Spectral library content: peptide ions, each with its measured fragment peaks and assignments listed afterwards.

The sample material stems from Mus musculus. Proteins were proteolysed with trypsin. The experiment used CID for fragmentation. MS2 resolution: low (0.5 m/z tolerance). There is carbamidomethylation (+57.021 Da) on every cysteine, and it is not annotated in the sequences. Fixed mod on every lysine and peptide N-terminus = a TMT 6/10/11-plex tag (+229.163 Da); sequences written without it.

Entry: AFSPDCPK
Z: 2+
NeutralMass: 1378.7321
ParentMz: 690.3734
peakList:
- {mz: 230.2, intensity: 178}
- {mz: 301.2, intensity: 112, label: "b1+"}
- {mz: 344.2, intensity: 105}
- {mz: 345.3, intensity: 46}
- {mz: 376.2, intensity: 296, label: "y1+"}
- {mz: 377.2, intensity: 127}
- {mz: 448.3, intensity: 168, label: "b2+"}
- {mz: 461.1, intensity: 46}
- {mz: 473.3, intensity: 184, label: "y2+"}
- {mz: 507.1, intensity: 81, label: "a3+"}
- {mz: 535.2, intensity: 237, label: "b3+"}
- {mz: 590.0, intensity: 126}
- {mz: 611.4, intensity: 59}
- {mz: 613.0, intensity: 86}
- {mz: 615.1, intensity: 79}
- {mz: 615.9, intensity: 81}
- {mz: 626.5, intensity: 52}
- {mz: 633.2, intensity: 878, label: "y3+"}
- {mz: 634.0, intensity: 132}
- {mz: 637.6, intensity: 87}
- {mz: 641.3, intensity: 47}
- {mz: 645.3, intensity: 82}
- {mz: 646.3, intensity: 102}
- {mz: 649.4, intensity: 165}
- {mz: 654.3, intensity: 63}
- {mz: 655.3, intensity: 133}
- {mz: 657.6, intensity: 49}
- {mz: 660.2, intensity: 70}
- {mz: 663.4, intensity: 125}
- {mz: 665.7, intensity: 83}
- {mz: 667.0, intensity: 53}
- {mz: 668.1, intensity: 89}
- {mz: 669.2, intensity: 289}
- {mz: 672.1, intensity: 78}
- {mz: 673.0, intensity: 106}
- {mz: 674.0, intensity: 57}
- {mz: 675.0, intensity: 112}
- {mz: 676.1, intensity: 79}
- {mz: 678.4, intensity: 57}
- {mz: 681.5, intensity: 776, label: "prec-H2O++"}
- {mz: 683.9, intensity: 97}
- {mz: 734.2, intensity: 49}
- {mz: 735.3, intensity: 82}
- {mz: 747.3, intensity: 999, label: "b5+"}
- {mz: 748.3, intensity: 116}
- {mz: 764.4, intensity: 52}
- {mz: 837.3, intensity: 66}
- {mz: 845.2, intensity: 346, label: "y5+"}
- {mz: 846.3, intensity: 77, label: "y5+ M+1"}
- {mz: 907.3, intensity: 116, label: "b6+"}
- {mz: 932.3, intensity: 242, label: "y6+"}
- {mz: 1003.2, intensity: 64}
- {mz: 1004.4, intensity: 227, label: "b7+"}
- {mz: 1022.2, intensity: 68}
- {mz: 1035.3, intensity: 47}
- {mz: 1036.3, intensity: 236}
- {mz: 1037.2, intensity: 47}
- {mz: 1079.5, intensity: 212, label: "y7+"}
- {mz: 1150.4, intensity: 137}
- {mz: 1221.3, intensity: 97}
- {mz: 1222.5, intensity: 253}
- {mz: 1223.5, intensity: 85}
- {mz: 1224.5, intensity: 174}
- {mz: 1225.5, intensity: 143}
Estimated probability: 0.99

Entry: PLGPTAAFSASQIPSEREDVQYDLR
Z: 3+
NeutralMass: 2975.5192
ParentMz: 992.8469
peakList:
- {mz: 288.1, intensity: 119, label: "y2+"}
- {mz: 412.2, intensity: 22, label: "a2+"}
- {mz: 419.3, intensity: 20}
- {mz: 440.3, intensity: 55, label: "b2+"}
- {mz: 497.2, intensity: 62, label: "b3+"}
- {mz: 597.3, intensity: 55, label: "y9++"}
- {mz: 695.3, intensity: 27, label: "b5+"}
- {mz: 739.4, intensity: 16}
- {mz: 740.1, intensity: 24}
- {mz: 766.2, intensity: 32}
- {mz: 772.4, intensity: 16}
- {mz: 793.2, intensity: 219, label: "y6+"}
- {mz: 794.2, intensity: 36, label: "y6+ M+1"}
- {mz: 804.6, intensity: 293}
- {mz: 810.0, intensity: 20}
- {mz: 837.4, intensity: 63, label: "b7+"}
- {mz: 941.0, intensity: 24}
- {mz: 965.9, intensity: 15}
- {mz: 970.5, intensity: 15}
- {mz: 971.4, intensity: 16}
- {mz: 973.6, intensity: 23}
- {mz: 977.9, intensity: 27}
- {mz: 984.3, intensity: 26, label: "b8+"}
- {mz: 986.5, intensity: 35}
- {mz: 987.2, intensity: 31}
- {mz: 1035.2, intensity: 16}
- {mz: 1044.0, intensity: 18}
- {mz: 1070.6, intensity: 15}
- {mz: 1071.5, intensity: 16, label: "b9+"}
- {mz: 1092.6, intensity: 525, label: "b19++"}
- {mz: 1106.2, intensity: 33, label: "y19++"}
- {mz: 1141.3, intensity: 15}
- {mz: 1142.1, intensity: 48}
- {mz: 1143.0, intensity: 17}
- {mz: 1157.9, intensity: 23}
- {mz: 1206.2, intensity: 109, label: "b21++"}
- {mz: 1207.2, intensity: 26}
- {mz: 1219.3, intensity: 48}
- {mz: 1240.6, intensity: 110, label: "y22++"}
- {mz: 1241.7, intensity: 43}
- {mz: 1269.2, intensity: 193, label: "y23++"}
- {mz: 1287.4, intensity: 24}
- {mz: 1288.1, intensity: 22}
- {mz: 1296.1, intensity: 29}
- {mz: 1309.3, intensity: 18}
- {mz: 1325.7, intensity: 28, label: "y24++"}
- {mz: 1335.9, intensity: 28}
- {mz: 1336.6, intensity: 32}
- {mz: 1345.0, intensity: 999, label: "b23++"}
- {mz: 1345.7, intensity: 986}
- {mz: 1347.2, intensity: 32}
- {mz: 1357.6, intensity: 22, label: "b12+"}
- {mz: 1374.1, intensity: 161}
- {mz: 1375.2, intensity: 25}
- {mz: 1401.3, intensity: 37}
- {mz: 1402.1, intensity: 55}
- {mz: 1410.1, intensity: 193}
- {mz: 1411.4, intensity: 157}
- {mz: 1470.6, intensity: 60, label: "b13+"}
- {mz: 1472.0, intensity: 41}
- {mz: 1489.5, intensity: 68}
- {mz: 1490.4, intensity: 30}
- {mz: 1506.6, intensity: 19, label: "y12+"}
- {mz: 1783.9, intensity: 14, label: "b16+"}
Estimated probability: 0.99

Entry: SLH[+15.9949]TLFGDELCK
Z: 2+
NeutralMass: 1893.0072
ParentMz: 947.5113
peakList:
- {mz: 317.1, intensity: 40, label: "b1+"}
- {mz: 376.2, intensity: 137, label: "y1+"}
- {mz: 447.2, intensity: 74}
- {mz: 536.1, intensity: 139, label: "y2+"}
- {mz: 583.1, intensity: 103, label: "b3+"}
- {mz: 649.3, intensity: 230, label: "y3+"}
- {mz: 684.2, intensity: 60, label: "b4+"}
- {mz: 760.2, intensity: 73, label: "y4-H2O+"}
- {mz: 769.4, intensity: 91, label: "a5+"}
- {mz: 778.2, intensity: 821, label: "y4+"}
- {mz: 779.3, intensity: 109}
- {mz: 797.2, intensity: 229, label: "b5+"}
- {mz: 861.1, intensity: 46}
- {mz: 868.7, intensity: 233}
- {mz: 870.3, intensity: 81}
- {mz: 875.9, intensity: 41}
- {mz: 893.2, intensity: 139, label: "y5+"}
- {mz: 894.2, intensity: 37, label: "y5+ M+1"}
- {mz: 895.0, intensity: 37}
- {mz: 898.5, intensity: 80}
- {mz: 901.8, intensity: 119}
- {mz: 912.1, intensity: 388}
- {mz: 914.9, intensity: 55}
- {mz: 916.3, intensity: 238, label: "a6+"}
- {mz: 917.2, intensity: 66}
- {mz: 918.2, intensity: 39}
- {mz: 921.1, intensity: 88}
- {mz: 923.9, intensity: 53}
- {mz: 925.3, intensity: 144}
- {mz: 926.1, intensity: 90}
- {mz: 927.0, intensity: 67}
- {mz: 928.0, intensity: 43}
- {mz: 929.7, intensity: 77}
- {mz: 932.1, intensity: 46}
- {mz: 932.7, intensity: 40}
- {mz: 938.4, intensity: 702, label: "prec-H2O++"}
- {mz: 950.3, intensity: 194, label: "y6+"}
- {mz: 951.3, intensity: 37, label: "y6+ M+1"}
- {mz: 960.3, intensity: 38}
- {mz: 961.2, intensity: 43}
- {mz: 1001.3, intensity: 72, label: "b7+"}
- {mz: 1019.3, intensity: 36}
- {mz: 1084.6, intensity: 39}
- {mz: 1097.2, intensity: 226, label: "y7+"}
- {mz: 1098.4, intensity: 79}
- {mz: 1108.2, intensity: 43}
- {mz: 1114.1, intensity: 91}
- {mz: 1116.5, intensity: 999, label: "b8+"}
- {mz: 1137.7, intensity: 127}
- {mz: 1210.3, intensity: 79, label: "y8+"}
- {mz: 1245.4, intensity: 185, label: "b9+"}
- {mz: 1311.3, intensity: 105, label: "y9+"}
- {mz: 1358.6, intensity: 159, label: "b10+"}
- {mz: 1447.6, intensity: 84, label: "y10-NH3+"}
- {mz: 1464.4, intensity: 36, label: "y10+"}
- {mz: 1518.6, intensity: 108, label: "b11+"}
- {mz: 1536.5, intensity: 67}
- {mz: 1664.5, intensity: 115}
- {mz: 1735.5, intensity: 130}
- {mz: 1736.6, intensity: 259}
- {mz: 1737.6, intensity: 149}
- {mz: 1738.6, intensity: 121}
- {mz: 1739.5, intensity: 176}
- {mz: 1740.5, intensity: 45}
Estimated probability: 0.90

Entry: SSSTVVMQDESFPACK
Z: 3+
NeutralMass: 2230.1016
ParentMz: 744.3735
peakList:
- {mz: 314.2, intensity: 21}
- {mz: 352.8, intensity: 140, label: "y4++"}
- {mz: 376.2, intensity: 60}
- {mz: 426.4, intensity: 73}
- {mz: 461.3, intensity: 50}
- {mz: 469.7, intensity: 15}
- {mz: 504.0, intensity: 26}
- {mz: 525.2, intensity: 29}
- {mz: 534.2, intensity: 18}
- {mz: 536.2, intensity: 49, label: "y2+"}
- {mz: 539.2, intensity: 176}
- {mz: 540.3, intensity: 78}
- {mz: 573.1, intensity: 28}
- {mz: 582.7, intensity: 25}
- {mz: 592.0, intensity: 16}
- {mz: 607.1, intensity: 32, label: "y3+"}
- {mz: 609.1, intensity: 19}
- {mz: 647.3, intensity: 110, label: "b10++"}
- {mz: 665.1, intensity: 24}
- {mz: 672.2, intensity: 22}
- {mz: 673.0, intensity: 19}
- {mz: 681.9, intensity: 134, label: "b11-H2O++"}
- {mz: 691.0, intensity: 198, label: "b5+ or b11++"}
- {mz: 693.1, intensity: 22}
- {mz: 694.0, intensity: 32}
- {mz: 703.9, intensity: 616, label: "y4+"}
- {mz: 705.2, intensity: 188}
- {mz: 706.3, intensity: 34}
- {mz: 709.4, intensity: 999}
- {mz: 710.6, intensity: 16}
- {mz: 718.2, intensity: 329}
- {mz: 719.2, intensity: 29}
- {mz: 721.3, intensity: 20}
- {mz: 732.9, intensity: 35}
- {mz: 755.1, intensity: 188, label: "b12-H2O++"}
- {mz: 755.8, intensity: 216}
- {mz: 764.2, intensity: 30, label: "b12++"}
- {mz: 765.0, intensity: 15}
- {mz: 771.9, intensity: 15}
- {mz: 784.6, intensity: 49}
- {mz: 785.5, intensity: 210}
- {mz: 790.3, intensity: 128, label: "b6+"}
- {mz: 791.3, intensity: 42, label: "b6+ M+1"}
- {mz: 792.3, intensity: 19}
- {mz: 794.2, intensity: 223}
- {mz: 795.3, intensity: 39}
- {mz: 796.3, intensity: 15}
- {mz: 813.1, intensity: 15}
- {mz: 848.7, intensity: 33}
- {mz: 851.2, intensity: 40, label: "y5+"}
- {mz: 852.0, intensity: 27, label: "y5+ M+1"}
- {mz: 875.8, intensity: 44}
- {mz: 921.2, intensity: 30}
- {mz: 922.3, intensity: 14}
- {mz: 928.4, intensity: 26, label: "b15++"}
- {mz: 938.1, intensity: 24, label: "y6+"}
- {mz: 1049.5, intensity: 38, label: "b8+"}
- {mz: 1050.2, intensity: 22, label: "y7-NH3+"}
- {mz: 1051.0, intensity: 21}
- {mz: 1165.6, intensity: 19}
- {mz: 1362.4, intensity: 41, label: "b11-H2O+"}
- {mz: 1527.5, intensity: 52, label: "b12+"}
- {mz: 1528.4, intensity: 31, label: "b12+ M+1"}
- {mz: 1529.3, intensity: 19}
Estimated probability: 0.99